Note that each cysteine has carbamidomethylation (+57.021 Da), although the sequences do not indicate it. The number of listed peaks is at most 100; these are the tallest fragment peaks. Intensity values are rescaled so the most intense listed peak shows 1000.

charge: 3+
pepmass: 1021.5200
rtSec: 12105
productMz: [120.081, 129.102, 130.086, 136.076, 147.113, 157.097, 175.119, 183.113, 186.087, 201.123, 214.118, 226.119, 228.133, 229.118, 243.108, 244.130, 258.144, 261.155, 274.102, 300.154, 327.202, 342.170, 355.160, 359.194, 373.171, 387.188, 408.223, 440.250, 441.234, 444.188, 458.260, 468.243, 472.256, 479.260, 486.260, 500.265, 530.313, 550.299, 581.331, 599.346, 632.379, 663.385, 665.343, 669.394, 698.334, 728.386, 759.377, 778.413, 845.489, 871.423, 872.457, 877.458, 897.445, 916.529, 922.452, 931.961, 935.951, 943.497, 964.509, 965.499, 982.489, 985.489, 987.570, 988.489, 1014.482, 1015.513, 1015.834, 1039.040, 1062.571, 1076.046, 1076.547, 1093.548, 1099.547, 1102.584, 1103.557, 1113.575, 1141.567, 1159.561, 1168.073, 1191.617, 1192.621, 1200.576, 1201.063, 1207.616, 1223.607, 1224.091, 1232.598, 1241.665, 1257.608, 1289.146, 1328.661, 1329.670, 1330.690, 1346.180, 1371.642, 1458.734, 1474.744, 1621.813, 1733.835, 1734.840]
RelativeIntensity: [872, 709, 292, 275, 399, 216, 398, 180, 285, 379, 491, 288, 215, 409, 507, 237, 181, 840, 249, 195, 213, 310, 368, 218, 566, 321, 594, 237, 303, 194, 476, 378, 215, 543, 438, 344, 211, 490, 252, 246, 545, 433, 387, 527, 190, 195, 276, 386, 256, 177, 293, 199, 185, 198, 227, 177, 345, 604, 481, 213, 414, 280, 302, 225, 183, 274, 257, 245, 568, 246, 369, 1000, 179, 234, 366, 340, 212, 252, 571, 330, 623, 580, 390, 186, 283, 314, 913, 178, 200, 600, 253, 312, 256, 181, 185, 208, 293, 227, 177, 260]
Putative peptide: VGTDLLEEEITKFEEHVQ(deam)SVDIAAFNK
Confidence: 0.90
Theoretical neutral mass: 3061.5132 Da
Intensity explained: 59%
Bonds covered: 24 of 26
Organism: Homo sapiens
Order not fixed by the main ion series: F13-E14, S19-V20
Identified fragments:
imm(F) 120.081
a2 129.102
y1-NH3 130.086
y1 147.113
b2 157.097
internal DL-CO 201.123
internal DL 229.118
y2-NH3 244.130
b3 258.144
y2 261.155
internal GTD 274.102
internal DIA 300.154
b4-H2O 355.160
b4 373.171
internal GTDL 387.188
y3 408.223
a5 458.260
b5-H2O 468.243
y4 479.260
b5 486.260
y5 550.299
b6-H2O 581.331
b6 599.346
y6 663.385
y12 2+ 665.343
b7 728.386
y7 778.413
y16 2+ 931.961
b16 2+ 935.951
y9 964.509
y17 2+ 982.489
b17 2+ 985.489
y26 3+ 988.489
precursor-H2O 3+ 1015.513
precursor-NH3 3+ 1015.834
y18 2+ 1039.040
y10 1093.548
b10 1099.547
y19 2+ 1103.557
y20-NH3 2+ 1159.561
y20 2+ 1168.073
y11 1192.621
b11 1200.576
y21-H2O 2+ 1223.607
y21-NH3 2+ 1224.091
y21 2+ 1232.598
y22 2+ 1289.146
y12 1329.670
y13 1458.734
b15 1733.835
y15 1734.840

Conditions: The sample was sourced from Homo sapiens. Conditions of this sample: run type: fraction series; strain: HEK293; material: cells; dose: 250 µg peptide; fraction: 02. Digestion protease: trypsin. For these spectra the fragmentation method was HCD.